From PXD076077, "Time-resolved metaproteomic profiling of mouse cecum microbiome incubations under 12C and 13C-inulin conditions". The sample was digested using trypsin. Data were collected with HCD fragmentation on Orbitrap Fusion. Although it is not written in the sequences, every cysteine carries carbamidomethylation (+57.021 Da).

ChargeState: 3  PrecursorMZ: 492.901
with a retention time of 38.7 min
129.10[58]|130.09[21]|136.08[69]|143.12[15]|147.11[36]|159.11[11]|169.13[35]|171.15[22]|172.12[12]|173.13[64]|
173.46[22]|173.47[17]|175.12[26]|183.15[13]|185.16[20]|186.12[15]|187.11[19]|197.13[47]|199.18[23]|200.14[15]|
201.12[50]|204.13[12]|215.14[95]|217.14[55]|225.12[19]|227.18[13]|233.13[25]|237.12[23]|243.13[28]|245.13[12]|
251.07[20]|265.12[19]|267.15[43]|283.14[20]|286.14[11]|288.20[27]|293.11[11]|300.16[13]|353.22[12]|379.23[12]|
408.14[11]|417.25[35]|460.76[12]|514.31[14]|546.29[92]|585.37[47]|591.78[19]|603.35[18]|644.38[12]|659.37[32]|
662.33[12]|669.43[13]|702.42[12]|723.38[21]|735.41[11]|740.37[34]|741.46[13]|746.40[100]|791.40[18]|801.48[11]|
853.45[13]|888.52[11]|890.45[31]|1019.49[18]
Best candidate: FFYEDLEEEKK - fairly confident
Modified residues: none
Formula: C69H97N13O23
Calculated monoisotopic mass: 1475.6820 Da
Share of listed intensity explained: 18%
Precursor neutral mass: 1475.681 Da
Termini: one end was not made by the enzyme
Peak labels: {"129.10": "y1-H2O", "130.09": "y1-NH3", "136.08": "imm(Y)", "147.11": "y1", "267.15": "y4²⁺", "591.78": "y9²⁺", "662.33": "y5", "890.45": "y7", "1019.49": "y8"}